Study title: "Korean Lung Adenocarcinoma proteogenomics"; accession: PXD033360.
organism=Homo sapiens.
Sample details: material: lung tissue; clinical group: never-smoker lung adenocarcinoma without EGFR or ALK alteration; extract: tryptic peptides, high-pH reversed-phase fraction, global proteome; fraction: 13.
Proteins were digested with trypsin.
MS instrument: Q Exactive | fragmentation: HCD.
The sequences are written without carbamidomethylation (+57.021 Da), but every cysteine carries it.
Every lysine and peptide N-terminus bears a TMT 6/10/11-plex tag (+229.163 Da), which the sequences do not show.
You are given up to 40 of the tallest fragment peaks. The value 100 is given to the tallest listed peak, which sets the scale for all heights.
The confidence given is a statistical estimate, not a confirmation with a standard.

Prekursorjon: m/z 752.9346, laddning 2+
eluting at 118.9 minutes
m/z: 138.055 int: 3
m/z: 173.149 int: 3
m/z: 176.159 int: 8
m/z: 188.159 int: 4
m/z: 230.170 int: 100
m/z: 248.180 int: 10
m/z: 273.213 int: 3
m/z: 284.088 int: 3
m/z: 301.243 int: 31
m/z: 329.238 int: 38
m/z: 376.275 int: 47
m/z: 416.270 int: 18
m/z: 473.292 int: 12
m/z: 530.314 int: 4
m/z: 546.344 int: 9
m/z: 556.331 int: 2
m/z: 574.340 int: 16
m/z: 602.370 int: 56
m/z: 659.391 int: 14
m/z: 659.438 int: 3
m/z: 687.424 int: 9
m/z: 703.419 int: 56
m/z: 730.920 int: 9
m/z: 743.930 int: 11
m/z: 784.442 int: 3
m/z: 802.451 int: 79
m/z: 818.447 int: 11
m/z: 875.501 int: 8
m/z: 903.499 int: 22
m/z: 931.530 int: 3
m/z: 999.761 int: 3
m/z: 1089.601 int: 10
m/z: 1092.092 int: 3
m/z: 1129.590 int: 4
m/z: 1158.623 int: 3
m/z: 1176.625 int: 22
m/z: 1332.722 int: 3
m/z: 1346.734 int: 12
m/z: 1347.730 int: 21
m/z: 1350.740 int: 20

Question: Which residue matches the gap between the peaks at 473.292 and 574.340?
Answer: The difference is 101.048, which corresponds to threonine (T), residue mass 101.048.

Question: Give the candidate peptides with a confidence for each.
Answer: VSGTLDTPEK
Reliability: 99%

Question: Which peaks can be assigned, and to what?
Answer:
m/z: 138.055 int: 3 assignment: ?
m/z: 173.149 int: 3 assignment: ?
m/z: 176.159 int: 8 assignment: ?
m/z: 188.159 int: 4 assignment: ?
m/z: 230.170 int: 100 assignment: tag ion
m/z: 248.180 int: 10 assignment: ?
m/z: 273.213 int: 3 assignment: ?
m/z: 284.088 int: 3 assignment: ?
m/z: 301.243 int: 31 assignment: a1
m/z: 329.238 int: 38 assignment: b1
m/z: 376.275 int: 47 assignment: y1
m/z: 416.270 int: 18 assignment: b2
m/z: 473.292 int: 12 assignment: b3
m/z: 530.314 int: 4 assignment: ?
m/z: 546.344 int: 9 assignment: a4
m/z: 556.331 int: 2 assignment: b4-H2O
m/z: 574.340 int: 16 assignment: b4
m/z: 602.370 int: 56 assignment: y3
m/z: 659.391 int: 14 assignment: ?
m/z: 659.438 int: 3 assignment: ?
m/z: 687.424 int: 9 assignment: b5
m/z: 703.419 int: 56 assignment: y4
m/z: 730.920 int: 9 assignment: ?
m/z: 743.930 int: 11 assignment: precursor-H2O²⁺
m/z: 784.442 int: 3 assignment: b6-H2O
m/z: 802.451 int: 79 assignment: b6
m/z: 818.447 int: 11 assignment: y5
m/z: 875.501 int: 8 assignment: a7
m/z: 903.499 int: 22 assignment: b7
m/z: 931.530 int: 3 assignment: y6
m/z: 999.761 int: 3 assignment: ?
m/z: 1089.601 int: 10 assignment: y8
m/z: 1092.092 int: 3 assignment: ?
m/z: 1129.590 int: 4 assignment: b9
m/z: 1158.623 int: 3 assignment: y9-H2O
m/z: 1176.625 int: 22 assignment: y9
m/z: 1332.722 int: 3 assignment: ?
m/z: 1346.734 int: 12 assignment: ?
m/z: 1347.730 int: 21 assignment: ?
m/z: 1350.740 int: 20 assignment: ?

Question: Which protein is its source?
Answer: MKI67 FHA domain-interacting nucleolar phosphoprotein (NIFK, Q9BYG3), residues 217 to 226.